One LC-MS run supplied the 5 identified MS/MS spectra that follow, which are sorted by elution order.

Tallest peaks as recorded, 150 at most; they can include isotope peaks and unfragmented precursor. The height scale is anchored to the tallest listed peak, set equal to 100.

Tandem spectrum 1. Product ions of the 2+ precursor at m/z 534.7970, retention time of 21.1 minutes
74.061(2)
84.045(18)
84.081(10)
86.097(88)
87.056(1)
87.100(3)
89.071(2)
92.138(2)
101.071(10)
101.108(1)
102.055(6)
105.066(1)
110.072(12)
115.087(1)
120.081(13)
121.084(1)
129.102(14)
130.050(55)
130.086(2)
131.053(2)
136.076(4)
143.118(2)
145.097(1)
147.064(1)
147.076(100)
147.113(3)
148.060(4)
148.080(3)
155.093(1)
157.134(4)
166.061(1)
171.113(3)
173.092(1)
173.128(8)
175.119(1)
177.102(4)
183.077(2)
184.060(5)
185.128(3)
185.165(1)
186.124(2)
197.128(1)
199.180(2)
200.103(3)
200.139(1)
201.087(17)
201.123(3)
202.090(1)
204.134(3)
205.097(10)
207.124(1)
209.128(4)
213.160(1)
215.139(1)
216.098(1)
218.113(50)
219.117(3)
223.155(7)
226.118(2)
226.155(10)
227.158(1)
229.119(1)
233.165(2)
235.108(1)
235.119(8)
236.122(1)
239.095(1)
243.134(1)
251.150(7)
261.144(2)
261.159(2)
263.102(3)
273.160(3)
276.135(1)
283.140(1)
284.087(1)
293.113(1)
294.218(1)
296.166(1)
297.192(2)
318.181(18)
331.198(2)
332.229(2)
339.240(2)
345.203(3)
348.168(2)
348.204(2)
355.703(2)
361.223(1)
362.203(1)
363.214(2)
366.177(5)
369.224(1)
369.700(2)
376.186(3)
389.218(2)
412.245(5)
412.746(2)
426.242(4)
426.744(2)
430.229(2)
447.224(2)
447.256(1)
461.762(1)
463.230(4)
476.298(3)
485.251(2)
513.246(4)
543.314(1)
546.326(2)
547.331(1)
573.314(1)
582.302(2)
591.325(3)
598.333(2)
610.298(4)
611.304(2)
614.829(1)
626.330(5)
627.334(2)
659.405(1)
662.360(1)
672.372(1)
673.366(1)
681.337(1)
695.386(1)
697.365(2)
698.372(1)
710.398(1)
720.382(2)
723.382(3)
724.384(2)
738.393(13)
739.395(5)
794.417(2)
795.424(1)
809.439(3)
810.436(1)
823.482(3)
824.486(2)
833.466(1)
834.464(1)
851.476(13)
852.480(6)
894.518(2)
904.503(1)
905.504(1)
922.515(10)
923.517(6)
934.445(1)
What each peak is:
mz,ion
147.076,y1
218.113,y2
331.198,y3
226.155,b2
363.214,b3
476.298,b4
591.325,b5
296.166,b5^2
738.393,b6
369.700,b6^2
851.476,b7
426.242,b7^2
922.515,b8
461.762,b8^2
130.050,y1-NH3
200.103,y2-H2O
201.087,y2-NH3
209.128,b2-NH3
345.203,b3-H2O
573.314,b5-H2O
720.382,b6-H2O
833.466,b7-H2O
904.503,b8-H2O
101.108,a1
710.398,a6
823.482,a7
894.518,a8
157.134,int(LA-CO)
185.128,int(LA)
201.123,int(ID-CO)
207.124,int(PH-CO)
223.155,int(HI-CO)
229.119,int(ID)
233.165,int(FL-CO)
235.108,int(DF-CO)
235.119,int(PH)
251.150,int(HI)
261.159,int(FL)
263.102,int(DF)
348.204,int(PHI)
366.177,int(HID)
376.186,int(IDF)
447.224,int(DFLA)
463.230,int(PHID)
513.246,int(HIDF)
610.298,int(PHIDF)
723.382,int(PHIDFL)
84.045,immonium Q-NH3
84.081,immonium K-NH3
86.097,immonium L/I
101.071,immonium Q
110.072,immonium H
120.081,immonium F
87.100,immonium L/I iso1
121.084,immonium F iso1
131.053,y1-NH3 iso1
148.080,y1 iso1
202.090,y2-NH3 iso1
219.117,y2 iso1
227.158,b2 iso1
236.122,int(PH) iso1
426.744,b7^2 iso1
611.304,int(PHIDF) iso1
724.384,int(PHIDFL) iso1
739.395,b6 iso1
824.486,a7 iso1
834.464,b7-H2O iso1
852.480,b7 iso1
905.504,b8-H2O iso1
923.517,b8 iso1
Candidate: KPHIDFLAQ
Estimated confidence: 99%

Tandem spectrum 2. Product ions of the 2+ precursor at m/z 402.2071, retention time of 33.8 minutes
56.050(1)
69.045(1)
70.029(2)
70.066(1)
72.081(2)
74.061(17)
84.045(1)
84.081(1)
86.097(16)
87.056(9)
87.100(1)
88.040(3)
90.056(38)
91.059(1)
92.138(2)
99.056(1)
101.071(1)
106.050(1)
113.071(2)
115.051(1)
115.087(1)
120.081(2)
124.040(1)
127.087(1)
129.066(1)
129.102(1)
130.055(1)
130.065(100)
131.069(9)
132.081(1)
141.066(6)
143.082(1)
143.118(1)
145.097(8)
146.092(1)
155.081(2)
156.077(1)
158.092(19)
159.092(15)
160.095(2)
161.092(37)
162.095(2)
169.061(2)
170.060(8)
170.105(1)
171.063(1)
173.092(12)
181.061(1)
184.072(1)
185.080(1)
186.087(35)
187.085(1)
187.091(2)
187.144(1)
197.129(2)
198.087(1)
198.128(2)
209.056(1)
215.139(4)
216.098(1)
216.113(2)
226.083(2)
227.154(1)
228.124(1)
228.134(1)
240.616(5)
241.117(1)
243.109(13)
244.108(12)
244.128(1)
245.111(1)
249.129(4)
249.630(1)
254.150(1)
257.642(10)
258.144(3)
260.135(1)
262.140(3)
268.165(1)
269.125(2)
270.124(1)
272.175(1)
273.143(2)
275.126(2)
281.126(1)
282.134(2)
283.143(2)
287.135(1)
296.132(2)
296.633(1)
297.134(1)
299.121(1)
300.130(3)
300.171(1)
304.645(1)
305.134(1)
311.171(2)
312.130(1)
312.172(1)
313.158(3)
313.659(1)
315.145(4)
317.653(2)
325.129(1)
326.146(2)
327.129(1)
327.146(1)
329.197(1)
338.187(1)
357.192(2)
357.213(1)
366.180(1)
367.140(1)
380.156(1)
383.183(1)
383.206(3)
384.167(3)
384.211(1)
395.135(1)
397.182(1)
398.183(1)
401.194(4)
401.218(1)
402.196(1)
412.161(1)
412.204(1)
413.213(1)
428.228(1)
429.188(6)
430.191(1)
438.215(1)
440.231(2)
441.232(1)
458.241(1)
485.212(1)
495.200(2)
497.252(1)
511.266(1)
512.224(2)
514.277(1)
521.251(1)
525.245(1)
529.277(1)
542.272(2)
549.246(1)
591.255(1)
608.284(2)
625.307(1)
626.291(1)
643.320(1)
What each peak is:
mz,ion
90.056,y1
161.092,y2
262.140,y3
186.087,b2
243.109,b3
429.188,b4
542.272,b5
643.320,b6
143.082,y2-H2O
244.128,y3-H2O
357.213,y4-H2O
169.061,b2-NH3
226.083,b3-NH3
412.161,b4-NH3
525.245,b5-NH3
625.307,b6-H2O
626.291,b6-NH3
87.056,a1
158.092,a2
401.194,a4
514.277,a5
101.071,int(AG-CO)
129.066,int(AG)
145.097,int(TA-CO)
155.081,int(TA-H2O)
173.092,int(TA)
187.144,int(LT-CO)
197.129,int(LT-H2O)
215.139,int(LT)
216.113,int(GW-CO)
244.108,int(GW)
272.175,int(WL-CO)
300.171,int(WL)
315.145,int(AGW)
357.192,int(GWL)
383.206,int(WLT-H2O)
401.218,int(WLT)
428.228,int(AGWL)
458.241,int(GWLT)
74.061,immonium T
86.097,immonium L/I
159.092,immonium W
87.100,immonium L/I iso1
91.059,y1 iso1
160.095,immonium W iso1
162.095,y2 iso1
187.091,b2 iso1
245.111,int(GW) iso1
384.211,int(WLT-H2O) iso1
402.196,a4 iso1
430.191,b4 iso1
Candidate: NAGWLTAA
Estimated confidence: 99%

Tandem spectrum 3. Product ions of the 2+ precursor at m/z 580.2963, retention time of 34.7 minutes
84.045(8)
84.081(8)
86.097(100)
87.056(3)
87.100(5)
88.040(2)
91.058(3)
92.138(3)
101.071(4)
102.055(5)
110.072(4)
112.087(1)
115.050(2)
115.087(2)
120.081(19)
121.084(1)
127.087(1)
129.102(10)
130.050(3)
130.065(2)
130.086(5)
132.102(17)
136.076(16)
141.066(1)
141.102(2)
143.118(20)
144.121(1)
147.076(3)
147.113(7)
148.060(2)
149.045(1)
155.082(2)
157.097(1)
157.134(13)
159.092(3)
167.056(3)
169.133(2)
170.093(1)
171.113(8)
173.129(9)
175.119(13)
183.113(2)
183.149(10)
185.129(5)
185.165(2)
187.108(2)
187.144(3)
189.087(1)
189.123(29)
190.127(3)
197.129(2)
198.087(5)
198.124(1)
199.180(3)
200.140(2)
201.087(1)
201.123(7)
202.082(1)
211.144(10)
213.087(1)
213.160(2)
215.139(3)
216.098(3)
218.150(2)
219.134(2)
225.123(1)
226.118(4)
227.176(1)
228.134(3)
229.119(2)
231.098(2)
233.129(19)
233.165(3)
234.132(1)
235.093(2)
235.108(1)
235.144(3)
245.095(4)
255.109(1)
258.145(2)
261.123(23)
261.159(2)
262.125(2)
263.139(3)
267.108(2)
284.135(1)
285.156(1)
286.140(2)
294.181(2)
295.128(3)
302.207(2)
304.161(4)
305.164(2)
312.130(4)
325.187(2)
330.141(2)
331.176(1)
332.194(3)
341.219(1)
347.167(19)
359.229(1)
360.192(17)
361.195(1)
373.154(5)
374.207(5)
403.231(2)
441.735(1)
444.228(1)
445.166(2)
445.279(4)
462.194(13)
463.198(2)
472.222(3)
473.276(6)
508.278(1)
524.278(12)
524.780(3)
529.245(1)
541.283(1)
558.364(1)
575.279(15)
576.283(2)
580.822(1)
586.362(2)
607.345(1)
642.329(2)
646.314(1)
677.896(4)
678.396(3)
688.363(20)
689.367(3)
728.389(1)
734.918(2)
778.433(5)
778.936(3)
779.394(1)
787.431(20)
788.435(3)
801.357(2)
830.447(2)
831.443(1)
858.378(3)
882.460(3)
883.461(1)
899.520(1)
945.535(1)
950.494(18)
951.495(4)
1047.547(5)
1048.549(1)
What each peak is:
mz,ion
132.102,y1
189.123,y2
302.207,y3
359.229,y4
586.362,y6
830.447,y8
115.050,b2
216.098,b3
330.141,b4
801.357,b8
858.378,b9
171.113,y2-H2O
341.219,y4-H2O
198.087,b3-H2O
312.130,b4-H2O
87.056,a2
228.134,int(GLG)
285.156,int(QVG)
373.154,int(PM(ox)Q)
472.222,int(PM(ox)QV)
529.245,int(PM(ox)QVG)
642.329,int(PM(ox)QVGL)
84.045,immonium Q-NH3
86.097,immonium L/I
101.071,immonium Q
87.100,immonium L/I iso1
190.127,y2 iso1
831.443,y8 iso1
Candidate: GGTNPM(ox)QVGLGL
Estimated confidence: 85%

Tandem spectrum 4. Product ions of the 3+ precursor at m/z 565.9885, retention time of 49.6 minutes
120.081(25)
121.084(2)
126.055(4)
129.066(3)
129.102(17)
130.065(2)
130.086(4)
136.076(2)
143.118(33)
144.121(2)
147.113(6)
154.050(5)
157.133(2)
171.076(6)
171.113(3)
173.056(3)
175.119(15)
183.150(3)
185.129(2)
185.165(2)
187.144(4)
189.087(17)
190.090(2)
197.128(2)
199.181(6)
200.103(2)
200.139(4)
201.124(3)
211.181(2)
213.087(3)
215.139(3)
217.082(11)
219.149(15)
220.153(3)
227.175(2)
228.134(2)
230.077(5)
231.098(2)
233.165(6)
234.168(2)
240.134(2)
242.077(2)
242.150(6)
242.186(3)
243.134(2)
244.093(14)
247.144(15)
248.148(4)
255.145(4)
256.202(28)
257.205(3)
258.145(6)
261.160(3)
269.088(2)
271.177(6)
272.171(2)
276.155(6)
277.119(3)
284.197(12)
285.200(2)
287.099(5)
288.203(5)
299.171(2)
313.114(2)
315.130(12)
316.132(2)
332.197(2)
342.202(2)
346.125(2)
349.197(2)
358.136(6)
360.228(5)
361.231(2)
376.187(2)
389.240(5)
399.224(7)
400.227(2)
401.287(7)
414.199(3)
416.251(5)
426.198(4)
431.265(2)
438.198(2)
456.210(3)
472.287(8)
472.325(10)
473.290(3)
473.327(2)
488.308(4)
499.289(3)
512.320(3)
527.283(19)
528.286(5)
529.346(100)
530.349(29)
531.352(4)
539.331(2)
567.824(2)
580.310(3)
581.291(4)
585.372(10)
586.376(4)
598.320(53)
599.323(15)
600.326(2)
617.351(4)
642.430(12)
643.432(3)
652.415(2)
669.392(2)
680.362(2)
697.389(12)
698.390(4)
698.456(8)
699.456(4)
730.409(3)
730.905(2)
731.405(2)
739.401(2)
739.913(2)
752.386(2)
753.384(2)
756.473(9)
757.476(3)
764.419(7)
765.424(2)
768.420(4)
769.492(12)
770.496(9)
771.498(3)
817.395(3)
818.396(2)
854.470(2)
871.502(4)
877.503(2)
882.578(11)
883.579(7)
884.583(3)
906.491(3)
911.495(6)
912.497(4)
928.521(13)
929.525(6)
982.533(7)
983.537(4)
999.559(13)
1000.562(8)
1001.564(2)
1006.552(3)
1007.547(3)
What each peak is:
mz,ion
175.119,y1
288.203,y2
401.287,y3
472.325,y4
529.346,y5
642.430,y6
756.473,y7
871.502,y8
928.521,y9
999.559,y10
171.113,b1
284.197,b2
399.224,b3
527.283,b4
598.320,b5
697.389,b6
768.420,b7
271.177,y2-NH3
512.320,y5-NH3
854.470,y8-NH3
911.495,y9-NH3
982.533,y10-NH3
580.310,b5-H2O
581.291,b5-NH3
680.362,b6-NH3
143.118,a1
256.202,a2
499.289,a4
669.392,a6
129.066,int(AG)
157.133,int(AL-CO)
173.056,int(GD)
185.129,int(AL)
199.181,int(LL-CO)
200.103,int(QA)
200.139,int(NI-CO)
227.175,int(LL)
228.134,int(NI)
230.077,int(DN)
242.150,int(AVA)
244.093,int(DQ)
287.099,int(GDN)
299.171,int(QAV)
315.130,int(DQA)
358.136,int(AGDN)
414.199,int(DQAV)
144.121,a1 iso1
257.205,a2 iso1
285.200,b2 iso1
316.132,int(DQA) iso1
400.227,b3 iso1
473.327,y4 iso1
528.286,b4 iso1
530.349,y5 iso1
531.352,y5 iso2
599.323,b5 iso1
600.326,b5 iso2
643.432,y6 iso1
698.390,b6 iso1
757.476,y7 iso1
912.497,y9-NH3 iso1
929.525,y9 iso1
983.537,y10-NH3 iso1
1000.562,y10 iso1
1001.564,y10 iso2
Candidate: (cam)-LLDQAVAGDNIGALLR
Estimated confidence: 85%

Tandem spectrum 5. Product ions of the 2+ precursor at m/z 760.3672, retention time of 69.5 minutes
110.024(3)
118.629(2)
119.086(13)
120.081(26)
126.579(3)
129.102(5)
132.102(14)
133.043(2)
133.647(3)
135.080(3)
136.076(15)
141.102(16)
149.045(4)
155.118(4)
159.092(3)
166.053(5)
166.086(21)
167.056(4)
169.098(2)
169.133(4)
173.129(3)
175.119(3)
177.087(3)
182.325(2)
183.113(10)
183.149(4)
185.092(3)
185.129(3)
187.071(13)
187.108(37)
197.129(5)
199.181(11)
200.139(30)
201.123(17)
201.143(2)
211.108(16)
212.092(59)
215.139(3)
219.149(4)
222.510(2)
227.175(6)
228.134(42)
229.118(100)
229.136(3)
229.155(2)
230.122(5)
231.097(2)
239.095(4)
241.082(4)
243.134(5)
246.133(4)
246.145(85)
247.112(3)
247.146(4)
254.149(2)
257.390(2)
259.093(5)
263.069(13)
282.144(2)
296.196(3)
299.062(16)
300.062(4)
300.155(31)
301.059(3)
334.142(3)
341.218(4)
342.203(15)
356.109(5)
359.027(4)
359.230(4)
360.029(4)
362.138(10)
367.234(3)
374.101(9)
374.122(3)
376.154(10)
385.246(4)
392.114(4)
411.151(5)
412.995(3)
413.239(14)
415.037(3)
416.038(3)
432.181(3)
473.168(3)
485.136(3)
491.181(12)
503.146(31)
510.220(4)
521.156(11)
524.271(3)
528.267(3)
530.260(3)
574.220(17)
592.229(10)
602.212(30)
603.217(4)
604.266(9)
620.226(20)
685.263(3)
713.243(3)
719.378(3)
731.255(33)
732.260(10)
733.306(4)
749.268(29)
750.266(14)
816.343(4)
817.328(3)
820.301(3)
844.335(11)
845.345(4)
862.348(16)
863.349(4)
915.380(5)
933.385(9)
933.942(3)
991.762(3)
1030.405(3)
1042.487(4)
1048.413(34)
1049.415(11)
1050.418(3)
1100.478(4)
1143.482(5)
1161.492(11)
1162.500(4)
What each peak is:
mz,ion
132.102,y1
246.145,y2
359.230,y3
259.093,b2
374.122,b3
521.156,b4
620.226,b5
749.268,b6
862.348,b7
933.385,b8
1048.413,b9
1161.492,b10
228.134,y2-H2O
229.118,y2-NH3
341.218,y3-H2O
342.203,y3-NH3
241.082,b2-H2O
356.109,b3-H2O
503.146,b4-H2O
602.212,b5-H2O
731.255,b6-H2O
844.335,b7-H2O
915.380,b8-H2O
1030.405,b9-H2O
1143.482,b10-H2O
231.097,a2
592.229,a5
185.129,int(IA)
187.071,int(AD)
199.181,int(LI-CO)
215.139,int(EI-CO)
227.175,int(LI)
243.134,int(EI)
247.112,int(M(ox)V)
263.069,int(DM(ox))
300.155,int(IAD)
362.138,int(DM(ox)V)
374.101,int(EDM(ox)-H2O)
376.154,int(M(ox)VE)
392.114,int(EDM(ox))
413.239,int(VEIA)
491.181,int(EDM(ox)V)
229.136,y2-H2O iso1
230.122,y2-NH3 iso1
247.146,y2 iso1
603.217,b5-H2O iso1
732.260,b6-H2O iso1
750.266,b6 iso1
845.345,b7-H2O iso1
863.349,b7 iso1
1049.415,b9 iso1
1050.418,b9 iso2
1162.500,b10 iso1
Candidate: EEDM(ox)VEIADLINL
Estimated confidence: 99%

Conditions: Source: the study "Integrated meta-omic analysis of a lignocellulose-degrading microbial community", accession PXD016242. Experimental condition: organism: SEM1b microbial consortium (Ruminiclostridium thermocellum, Coprothermobacter proteolyticus, Methanothermobacter thermautotrophicus and others); material: cells from culture; medium: spruce cellulose medium; time: 38 h. Peptides were generated by digestion with trypsin. These are HCD spectra acquired on Q Exactive.